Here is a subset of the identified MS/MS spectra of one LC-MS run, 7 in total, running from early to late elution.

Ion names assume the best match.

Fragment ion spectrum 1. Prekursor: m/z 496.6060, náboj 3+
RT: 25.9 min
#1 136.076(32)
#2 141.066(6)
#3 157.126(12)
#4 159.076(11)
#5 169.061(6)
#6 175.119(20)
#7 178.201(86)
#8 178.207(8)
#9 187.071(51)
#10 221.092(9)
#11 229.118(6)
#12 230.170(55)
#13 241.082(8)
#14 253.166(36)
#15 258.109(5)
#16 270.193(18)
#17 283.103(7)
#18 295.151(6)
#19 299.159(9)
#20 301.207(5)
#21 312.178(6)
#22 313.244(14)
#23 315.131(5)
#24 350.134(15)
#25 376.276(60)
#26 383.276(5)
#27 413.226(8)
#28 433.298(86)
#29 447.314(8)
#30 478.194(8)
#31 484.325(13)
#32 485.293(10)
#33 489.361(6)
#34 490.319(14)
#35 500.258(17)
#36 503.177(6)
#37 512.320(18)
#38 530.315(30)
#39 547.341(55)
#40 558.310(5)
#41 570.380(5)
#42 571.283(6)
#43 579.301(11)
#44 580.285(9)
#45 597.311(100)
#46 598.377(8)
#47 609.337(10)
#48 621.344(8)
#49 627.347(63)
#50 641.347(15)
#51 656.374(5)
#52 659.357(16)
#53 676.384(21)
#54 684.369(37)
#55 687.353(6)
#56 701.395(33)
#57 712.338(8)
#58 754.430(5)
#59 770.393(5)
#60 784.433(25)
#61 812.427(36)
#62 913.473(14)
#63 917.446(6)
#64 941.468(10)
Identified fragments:
- 433.298: y2
- 627.347: b5
- 376.276: y1
- 230.170: intact tag
- 547.341: y3
- 684.369: b6
- 812.427: b7
- 253.166: b2-NH3
- 530.315: y3-NH3
- 784.433: a7
- 676.384: y4
- 270.193: b2
- 512.320: b4
- 659.357: y4-NH3
- 913.473: a8
- 484.325: a4
- 941.468: b8
- 609.337: b5-H2O
- 315.131: int(GQE)
- 258.109: int(QE)
- 656.374: a6
- 383.276: b3
Leading candidate: IRLEDGQENGK[TMT6plex]
Assignment confidence: very strong, 99%
Other candidates: none close
Matched intensity: 50%
Taxon: Mus musculus
Order not shown by the fragments: I1-R2

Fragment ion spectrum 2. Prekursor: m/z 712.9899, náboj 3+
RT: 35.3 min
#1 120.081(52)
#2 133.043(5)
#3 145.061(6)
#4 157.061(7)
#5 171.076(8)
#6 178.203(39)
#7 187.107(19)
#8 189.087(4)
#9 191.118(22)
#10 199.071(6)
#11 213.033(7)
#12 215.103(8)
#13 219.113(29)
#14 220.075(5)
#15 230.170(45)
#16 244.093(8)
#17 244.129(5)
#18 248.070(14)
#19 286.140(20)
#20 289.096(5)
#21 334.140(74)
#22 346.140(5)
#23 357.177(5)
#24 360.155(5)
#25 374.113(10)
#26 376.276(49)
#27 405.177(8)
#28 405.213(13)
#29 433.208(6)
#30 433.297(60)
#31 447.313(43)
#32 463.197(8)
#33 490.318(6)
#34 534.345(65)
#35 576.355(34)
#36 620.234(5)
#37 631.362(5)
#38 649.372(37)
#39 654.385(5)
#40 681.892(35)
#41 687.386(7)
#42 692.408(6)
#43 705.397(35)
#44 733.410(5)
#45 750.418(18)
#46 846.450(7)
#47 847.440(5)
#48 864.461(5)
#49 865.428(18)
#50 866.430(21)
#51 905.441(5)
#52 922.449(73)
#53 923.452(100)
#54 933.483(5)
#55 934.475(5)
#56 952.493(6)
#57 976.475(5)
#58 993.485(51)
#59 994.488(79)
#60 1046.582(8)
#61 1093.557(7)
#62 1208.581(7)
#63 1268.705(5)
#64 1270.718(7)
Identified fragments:
- 534.345: y3
- 433.297: y2
- 120.081: Imm-F
- 376.276: y1
- 230.170: intact tag
- 649.372: y4
- 286.140: int(GVE)
- 750.418: y5
- 248.070: b2
- 374.113: b4-H2O
- 846.450: y6-H2O
- 433.208: int(GVEF)
- 133.043: Imm-C(cam)
- 631.362: y4-H2O
- 620.234: b6
- 847.440: y6-NH3
- 934.475: y7-NH3
- 933.483: y7-H2O
- 864.461: y6
- 220.075: a2
- 244.129: int(SGV)
Leading candidate: SC[Carbamidomethyl]SGVEFSTSGSSNTDTGK[TMT6plex]
Assignment confidence: strong, 90%
Other candidates: none close
Matched intensity: 33%
Taxon: Mus musculus
Order not shown by the fragments: S1-C2, S3-E6, F7-S13

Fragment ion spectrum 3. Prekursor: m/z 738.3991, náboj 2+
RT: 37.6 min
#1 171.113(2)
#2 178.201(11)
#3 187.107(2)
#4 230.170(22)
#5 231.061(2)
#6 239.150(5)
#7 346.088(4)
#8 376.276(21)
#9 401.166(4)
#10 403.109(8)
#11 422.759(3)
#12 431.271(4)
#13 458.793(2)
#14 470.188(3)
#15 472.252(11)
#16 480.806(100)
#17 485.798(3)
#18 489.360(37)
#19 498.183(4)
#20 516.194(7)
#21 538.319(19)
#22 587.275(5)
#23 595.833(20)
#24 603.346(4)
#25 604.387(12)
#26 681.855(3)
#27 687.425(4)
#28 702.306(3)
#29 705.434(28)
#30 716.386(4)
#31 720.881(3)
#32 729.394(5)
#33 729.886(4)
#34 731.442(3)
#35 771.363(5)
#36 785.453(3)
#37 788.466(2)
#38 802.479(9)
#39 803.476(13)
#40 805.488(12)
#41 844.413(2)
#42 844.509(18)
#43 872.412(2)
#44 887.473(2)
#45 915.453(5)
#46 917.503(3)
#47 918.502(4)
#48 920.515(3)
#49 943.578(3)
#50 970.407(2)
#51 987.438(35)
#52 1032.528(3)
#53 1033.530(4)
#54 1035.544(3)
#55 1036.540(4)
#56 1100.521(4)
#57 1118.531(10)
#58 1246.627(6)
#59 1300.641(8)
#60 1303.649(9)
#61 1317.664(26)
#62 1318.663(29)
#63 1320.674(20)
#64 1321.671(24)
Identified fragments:
- 480.806: y6^2+
- 489.360: y2
- 987.438: b9
- 705.434: y4
- 230.170: intact tag
- 376.276: y1
- 595.833: y8^2+
- 538.319: y7^2+
- 844.509: y5-NH3
- 604.387: y3
- 472.252: int(DVRT)
- 403.109: int(GDDD)
- 516.194: b5
- 771.363: b7
- 729.394: parent-H2O^2+
- 729.886: parent-NH3^2+
- 498.183: b5-H2O
- 401.166: b4
- 1100.521: b10
- 687.425: y4-H2O
- 346.088: int(DDD)
- 431.271: y5^2+
- 422.759: y5-NH3^2+
- 681.855: y10^2+
- 943.578: y6-NH3
- 231.061: int(DD)
- 872.412: b8
- 970.407: b9-NH3
- 171.113: b2
- 844.413: a8
Leading candidate: LGDDDVRTDLK[TMT6plex]
Assignment confidence: very strong, 99%
Other candidates: none close
Matched intensity: 61%
Taxon: Mus musculus
Order not shown by the fragments: none

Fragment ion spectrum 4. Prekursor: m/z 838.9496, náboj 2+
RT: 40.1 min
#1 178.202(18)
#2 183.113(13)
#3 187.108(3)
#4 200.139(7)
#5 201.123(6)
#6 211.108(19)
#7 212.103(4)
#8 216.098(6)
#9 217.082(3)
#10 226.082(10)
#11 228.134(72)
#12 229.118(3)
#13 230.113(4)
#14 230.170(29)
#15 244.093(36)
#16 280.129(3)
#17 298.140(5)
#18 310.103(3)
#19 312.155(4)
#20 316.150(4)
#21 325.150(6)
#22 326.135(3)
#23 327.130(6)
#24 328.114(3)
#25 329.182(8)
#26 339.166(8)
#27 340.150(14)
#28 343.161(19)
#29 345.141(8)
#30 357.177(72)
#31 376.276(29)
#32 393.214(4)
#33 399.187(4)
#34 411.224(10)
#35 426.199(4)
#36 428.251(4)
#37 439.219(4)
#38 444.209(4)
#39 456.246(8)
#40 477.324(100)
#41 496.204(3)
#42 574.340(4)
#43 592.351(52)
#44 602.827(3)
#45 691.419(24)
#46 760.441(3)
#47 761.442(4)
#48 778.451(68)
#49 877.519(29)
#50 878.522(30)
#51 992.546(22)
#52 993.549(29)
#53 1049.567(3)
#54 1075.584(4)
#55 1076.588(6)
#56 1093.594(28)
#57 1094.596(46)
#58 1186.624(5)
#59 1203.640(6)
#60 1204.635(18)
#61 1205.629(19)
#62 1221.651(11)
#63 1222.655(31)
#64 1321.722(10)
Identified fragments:
- 477.324: y2
- 228.134: b2
- 357.177: b3
- 778.451: y5
- 592.351: y3
- 244.093: int(NE)
- 878.522: y6 iso1
- 877.519: y6
- 230.170: intact tag
- 376.276: y1
- 1093.594: y8
- 691.419: y4
- 992.546: y7
- 343.161: int(NEV)
- 211.108: b2-NH3
- 1205.629: y9-NH3 iso1
- 1204.635: y9-NH3
- 340.150: b3-NH3
- 1221.651: y9
- 226.082: int(NE-H2O)
- 456.246: b4
- 345.141: int(QTD)
- 339.166: b3-H2O
- 329.182: a3
- 200.139: a2
- 201.123: int(EV-CO)
- 216.098: int(NE-CO)
- 325.150: int(NEV-H2O)
- 1203.640: y9-H2O
- 327.130: int(QTD-H2O)
- 298.140: int(TDV-H2O)
- 212.103: int(QT-H2O)
- 574.340: y3-H2O
- 1075.584: y8-H2O
- 444.209: int(VQTD)
- 316.150: int(TDV)
- 230.113: int(QT)
- 439.219: b4-NH3
- 428.251: a4
- 760.441: y5-H2O
- 229.118: int(EV)
- 217.082: int(TD)
- 187.108: int(VS)
Leading candidate: INEVQTDVSVDTK[TMT6plex]
Assignment confidence: very strong, 99%
Other candidates: none close
Matched intensity: 80%
Taxon: Mus musculus
Order not shown by the fragments: I1-N2

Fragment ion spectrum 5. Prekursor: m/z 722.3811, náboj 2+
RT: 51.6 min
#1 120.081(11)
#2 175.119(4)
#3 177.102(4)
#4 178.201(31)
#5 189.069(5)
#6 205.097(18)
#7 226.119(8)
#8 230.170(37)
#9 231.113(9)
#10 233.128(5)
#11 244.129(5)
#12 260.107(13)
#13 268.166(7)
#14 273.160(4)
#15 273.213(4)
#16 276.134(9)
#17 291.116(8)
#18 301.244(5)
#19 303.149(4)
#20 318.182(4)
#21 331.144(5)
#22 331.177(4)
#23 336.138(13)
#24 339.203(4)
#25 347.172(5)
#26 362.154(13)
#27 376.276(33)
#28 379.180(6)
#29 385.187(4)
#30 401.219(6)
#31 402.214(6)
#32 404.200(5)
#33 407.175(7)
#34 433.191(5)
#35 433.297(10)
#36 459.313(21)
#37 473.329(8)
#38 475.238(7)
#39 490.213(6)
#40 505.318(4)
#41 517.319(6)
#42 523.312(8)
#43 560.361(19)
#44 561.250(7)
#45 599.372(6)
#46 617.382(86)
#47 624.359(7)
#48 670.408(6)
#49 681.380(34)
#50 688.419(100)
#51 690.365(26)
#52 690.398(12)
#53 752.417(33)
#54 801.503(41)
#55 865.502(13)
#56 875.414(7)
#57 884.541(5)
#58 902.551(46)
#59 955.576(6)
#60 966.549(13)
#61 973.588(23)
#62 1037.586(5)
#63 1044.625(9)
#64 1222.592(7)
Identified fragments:
- 688.419: y5-CH4SO
- 617.382: y4-CH4SO
- 902.551: y7-CH4SO
- 801.503: y6-CH4SO
- 230.170: intact tag
- 681.380: y4
- 752.417: y5
- 376.276: y1
- 973.588: y8-CH4SO
- 459.313: y2-CH4SO
- 560.361: y3-CH4SO
- 205.097: b2
- 865.502: y6
- 966.549: y7
- 260.107: int(GMA)
- 336.138: b3
- 120.081: Imm-F
- 1044.625: y9-CH4SO
- 226.119: int(AAT-H2O)
- 523.312: y2
- 407.175: b4
- 624.359: y3
- 561.250: b6-H2O
- 379.180: a4
- 244.129: int(AAT)
- 331.144: int(GMAA)
- 1037.586: y8
- 177.102: a2
Leading candidate: FGMAATLAGTM[Oxidation]K[TMT6plex]
Assignment confidence: very strong, 99%
Other candidates: none close
Matched intensity: 70%
Taxon: Mus musculus
Order not shown by the fragments: F1-G2

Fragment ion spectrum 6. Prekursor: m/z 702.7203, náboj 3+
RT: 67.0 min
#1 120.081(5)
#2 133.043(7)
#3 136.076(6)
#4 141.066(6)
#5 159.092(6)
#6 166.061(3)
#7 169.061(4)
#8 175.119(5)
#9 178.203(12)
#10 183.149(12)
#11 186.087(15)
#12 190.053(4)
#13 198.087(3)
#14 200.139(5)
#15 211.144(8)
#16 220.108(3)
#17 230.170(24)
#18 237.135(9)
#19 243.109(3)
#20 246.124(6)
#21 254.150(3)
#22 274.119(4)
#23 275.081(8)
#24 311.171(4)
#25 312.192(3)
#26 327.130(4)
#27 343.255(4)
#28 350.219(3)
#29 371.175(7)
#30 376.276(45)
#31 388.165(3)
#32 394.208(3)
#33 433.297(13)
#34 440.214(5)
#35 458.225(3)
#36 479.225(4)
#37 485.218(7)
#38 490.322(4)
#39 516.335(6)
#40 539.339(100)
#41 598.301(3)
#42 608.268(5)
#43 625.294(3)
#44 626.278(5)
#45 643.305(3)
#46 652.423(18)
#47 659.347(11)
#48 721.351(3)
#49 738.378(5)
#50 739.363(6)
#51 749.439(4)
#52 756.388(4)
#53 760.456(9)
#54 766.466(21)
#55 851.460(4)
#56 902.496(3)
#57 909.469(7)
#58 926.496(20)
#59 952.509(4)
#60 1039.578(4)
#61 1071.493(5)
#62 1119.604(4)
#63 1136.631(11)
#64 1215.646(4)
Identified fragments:
- 539.339: y2
- 376.276: y1
- 230.170: intact tag
- 766.466: y4
- 926.496: y5
- 652.423: y3
- 186.087: b2
- 183.149: int(PL-CO)
- 1136.631: y7
- 211.144: int(PL)
- 275.081: int(C[Carbamidomethyl]N)
- 371.175: int(PLC[Carbamidomethyl])
- 485.218: int(PLC[Carbamidomethyl]N)
- 909.469: y5-NH3
- 133.043: Imm-C(cam)
- 739.363: b8-NH3
- 136.076: Imm-Y
- 626.278: b7-NH3
- 738.378: b8-H2O
- 1119.604: y7-NH3
- 749.439: y4-NH3
- 952.509: b10-H2O
- 169.061: b2-NH3
- 1039.578: y6
- 756.388: b8
- 851.460: b9-H2O
- 625.294: b7-H2O
- 598.301: int(PLC[Carbamidomethyl]NI)
- 643.305: b7
- 388.165: int(LC[Carbamidomethyl]N)
- 312.192: int(LTP)
Leading candidate: ANLGGTEILTPLC[Carbamidomethyl]NIYK[TMT6plex]
Assignment confidence: very strong, 99%
Other candidates: none close
Matched intensity: 69%
Taxon: Mus musculus
Order not shown by the fragments: A1-N2, L3-E7, L9-T10

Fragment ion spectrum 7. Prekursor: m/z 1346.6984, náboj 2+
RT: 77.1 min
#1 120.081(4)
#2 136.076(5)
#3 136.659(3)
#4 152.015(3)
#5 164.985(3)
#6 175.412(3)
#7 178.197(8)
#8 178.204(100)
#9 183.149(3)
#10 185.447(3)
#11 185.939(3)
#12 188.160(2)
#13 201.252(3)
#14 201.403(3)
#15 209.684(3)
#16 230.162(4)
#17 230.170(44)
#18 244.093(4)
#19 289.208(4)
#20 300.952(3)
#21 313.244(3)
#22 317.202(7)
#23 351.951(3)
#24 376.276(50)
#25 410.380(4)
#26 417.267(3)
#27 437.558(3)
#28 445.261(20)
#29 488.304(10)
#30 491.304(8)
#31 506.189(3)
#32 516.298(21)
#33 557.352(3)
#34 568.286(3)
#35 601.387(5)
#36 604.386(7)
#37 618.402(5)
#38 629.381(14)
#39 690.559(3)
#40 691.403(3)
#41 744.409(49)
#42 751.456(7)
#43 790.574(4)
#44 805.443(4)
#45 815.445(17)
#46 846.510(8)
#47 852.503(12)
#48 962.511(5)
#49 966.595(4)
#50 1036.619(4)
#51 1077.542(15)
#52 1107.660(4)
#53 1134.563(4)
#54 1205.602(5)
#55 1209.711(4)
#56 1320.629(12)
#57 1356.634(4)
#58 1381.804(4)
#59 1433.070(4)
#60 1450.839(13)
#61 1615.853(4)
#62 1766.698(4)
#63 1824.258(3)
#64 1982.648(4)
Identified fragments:
- 376.276: y1
- 744.409: b5
- 230.170: intact tag
- 516.298: b3
- 445.261: b2
- 815.445: b6
- 1077.542: b8
- 629.381: b4
- 1320.629: b11
- 852.503: y5
- 488.304: a3
- 491.304: y2
- 751.456: y4
- 317.202: b1
- 604.386: y3
- 136.076: Imm-Y
- 601.387: a4
- 1205.602: b10
- 962.511: b7
- 1134.563: b9
- 1107.660: y8
- 120.081: Imm-F
- 289.208: a1
- 244.093: int(DGA)
- 1036.619: y7
- 417.267: a2
Leading candidate: [TMT6plex]-SQALDAFDGADYTAAITFLDK[TMT6plex] via the M+1 peak
Assignment confidence: very strong, 99%
Other candidates: none close
Matched intensity: 58%
Taxon: Mus musculus
Order not shown by the fragments: Y12-T13, A15-I16

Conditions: The sample comes from Mus musculus. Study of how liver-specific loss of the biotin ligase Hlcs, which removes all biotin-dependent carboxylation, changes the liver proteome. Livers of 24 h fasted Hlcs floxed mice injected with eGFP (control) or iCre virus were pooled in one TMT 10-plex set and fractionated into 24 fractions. The sample: run type: fraction series; material: liver; genotype: Hlcs floxed; time: 24 h fasted; tmt mix: eGFP-injected control and iCre-injected Hlcs liver knockout; fraction: 5. The proteins underwent trypsin digestion. Mass spectrometer: Orbitrap Fusion Lumos. Fragmentation method: HCD.